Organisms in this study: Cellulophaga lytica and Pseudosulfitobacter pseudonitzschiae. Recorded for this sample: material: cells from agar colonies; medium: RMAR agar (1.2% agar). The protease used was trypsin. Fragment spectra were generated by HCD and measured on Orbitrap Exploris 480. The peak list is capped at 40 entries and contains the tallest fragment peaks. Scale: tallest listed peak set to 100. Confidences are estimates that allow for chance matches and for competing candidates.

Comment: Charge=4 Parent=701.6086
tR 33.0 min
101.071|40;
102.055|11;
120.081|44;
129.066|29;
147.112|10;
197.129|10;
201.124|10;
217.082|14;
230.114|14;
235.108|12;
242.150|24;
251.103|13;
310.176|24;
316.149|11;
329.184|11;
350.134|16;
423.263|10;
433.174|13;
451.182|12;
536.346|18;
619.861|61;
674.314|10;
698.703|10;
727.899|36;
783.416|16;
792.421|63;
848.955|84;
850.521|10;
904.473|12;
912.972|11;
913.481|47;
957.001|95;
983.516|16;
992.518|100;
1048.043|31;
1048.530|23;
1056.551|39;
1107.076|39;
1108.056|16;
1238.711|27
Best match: GALSDFTQASELETDPYKKADILYK (confidence 99%)
PTMs: none
Chemical formula: C126H195N29O43
Calculated mass: 2802.3964 Da
Mass error: +3.2 ppm
Share of listed intensity explained: 89%
Bonds covered: 16 of 24
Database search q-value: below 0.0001
From protein: TPR domain protein (Celly_0800, F0RCF5)
Observed mass: 2802.405 Da
What each peak is:
101.071: a2
102.055: E immonium
120.081: F immonium
129.066: b2
147.112: y1
201.124: internal LS
217.082: internal SE
230.114: internal TQ
242.150: b3
310.176: y2
316.149: internal LSD
329.184: b4
350.134: internal SDF
423.263: y3
451.182: internal SDFT
536.346: y4
619.861: y10++
674.314: b7-H2O
727.899: y12++
783.416: y13-H2O++
792.421: y13++
848.955: y14++
904.473: y15-H2O++
913.481: y15++
957.001: y16++
983.516: y17-H2O++
992.518: y17++
1048.043: y18-NH3++
1056.551: y18++
1107.076: y19++
1238.711: y10